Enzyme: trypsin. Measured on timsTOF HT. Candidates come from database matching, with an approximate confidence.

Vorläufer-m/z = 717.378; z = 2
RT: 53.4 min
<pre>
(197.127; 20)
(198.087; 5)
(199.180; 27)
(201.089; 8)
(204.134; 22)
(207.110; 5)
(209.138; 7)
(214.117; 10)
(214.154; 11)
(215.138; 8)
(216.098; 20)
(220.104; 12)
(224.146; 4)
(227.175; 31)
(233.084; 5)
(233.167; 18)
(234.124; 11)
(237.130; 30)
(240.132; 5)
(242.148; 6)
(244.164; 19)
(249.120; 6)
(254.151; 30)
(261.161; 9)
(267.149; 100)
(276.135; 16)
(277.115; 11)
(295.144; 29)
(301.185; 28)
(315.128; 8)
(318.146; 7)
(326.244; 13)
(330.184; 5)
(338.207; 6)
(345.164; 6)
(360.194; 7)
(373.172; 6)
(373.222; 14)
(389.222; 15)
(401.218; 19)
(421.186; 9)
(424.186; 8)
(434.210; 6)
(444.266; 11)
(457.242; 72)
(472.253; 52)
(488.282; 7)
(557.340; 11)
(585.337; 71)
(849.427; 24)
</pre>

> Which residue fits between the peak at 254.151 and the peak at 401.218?
It works out to 147.067, which fits phenylalanine (F) (residue mass 147.068).

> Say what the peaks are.
204.134 -> y2 | 301.185 -> y3 | 849.427 -> y8 | 197.127 -> b2 | 254.151 -> b3 | 401.218 -> b4 | 472.253 -> b5 | 585.337 -> b6 | 373.222 -> a4 | 557.340 -> a6 | 276.135 -> internal-GFA

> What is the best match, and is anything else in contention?
PVGFALPPPPC(+57.02)PGK (probable, 90%)